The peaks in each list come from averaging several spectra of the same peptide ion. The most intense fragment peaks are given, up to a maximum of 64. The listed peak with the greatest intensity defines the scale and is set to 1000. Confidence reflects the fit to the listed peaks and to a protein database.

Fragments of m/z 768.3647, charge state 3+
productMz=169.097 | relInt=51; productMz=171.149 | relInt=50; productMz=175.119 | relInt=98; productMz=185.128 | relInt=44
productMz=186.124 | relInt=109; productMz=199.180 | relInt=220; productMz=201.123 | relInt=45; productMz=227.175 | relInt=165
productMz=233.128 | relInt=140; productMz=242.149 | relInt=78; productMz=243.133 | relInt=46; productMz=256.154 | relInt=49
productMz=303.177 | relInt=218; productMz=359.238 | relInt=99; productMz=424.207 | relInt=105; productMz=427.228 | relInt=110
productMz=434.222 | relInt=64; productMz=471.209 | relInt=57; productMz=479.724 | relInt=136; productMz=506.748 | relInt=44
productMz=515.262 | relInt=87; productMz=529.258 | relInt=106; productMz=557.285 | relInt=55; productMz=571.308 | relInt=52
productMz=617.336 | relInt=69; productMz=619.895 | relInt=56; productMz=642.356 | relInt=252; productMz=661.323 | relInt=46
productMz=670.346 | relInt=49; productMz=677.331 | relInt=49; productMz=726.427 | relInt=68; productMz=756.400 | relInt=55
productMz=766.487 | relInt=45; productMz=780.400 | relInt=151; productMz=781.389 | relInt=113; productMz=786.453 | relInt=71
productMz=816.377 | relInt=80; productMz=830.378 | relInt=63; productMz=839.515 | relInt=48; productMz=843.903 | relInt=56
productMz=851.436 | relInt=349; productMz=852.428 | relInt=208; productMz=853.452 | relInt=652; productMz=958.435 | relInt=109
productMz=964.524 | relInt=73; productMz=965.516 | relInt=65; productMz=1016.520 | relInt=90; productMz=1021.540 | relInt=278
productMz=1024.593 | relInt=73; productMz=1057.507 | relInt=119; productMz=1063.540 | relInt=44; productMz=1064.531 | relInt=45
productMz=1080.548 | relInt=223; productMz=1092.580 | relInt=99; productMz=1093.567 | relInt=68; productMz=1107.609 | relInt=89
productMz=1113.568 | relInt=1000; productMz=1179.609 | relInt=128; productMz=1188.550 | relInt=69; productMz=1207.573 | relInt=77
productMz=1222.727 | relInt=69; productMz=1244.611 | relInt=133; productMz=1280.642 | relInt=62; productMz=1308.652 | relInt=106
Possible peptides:
1. LQK[+58.0055]NEC[+58.0055]QVMPYPNPADIAR (prob. 0.99)
Mods: carboxymethylation on K3 and carboxymethylation on C6
Intensity explained: 34%
Cleavages seen: 9 of 18
Explained peaks: 1113.568 [y10] | 853.452 [y8] | 642.356 [y6] | 1244.611 [y11] | 427.228 [y8^2] | 359.238 [y3] | 175.119 [y1] | 1016.520 [y9] | 242.149 [b2] | 557.285 [y10^2] | 756.400 [y7]

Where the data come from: Source organism: Escherichia coli. Dissociation method: HCD.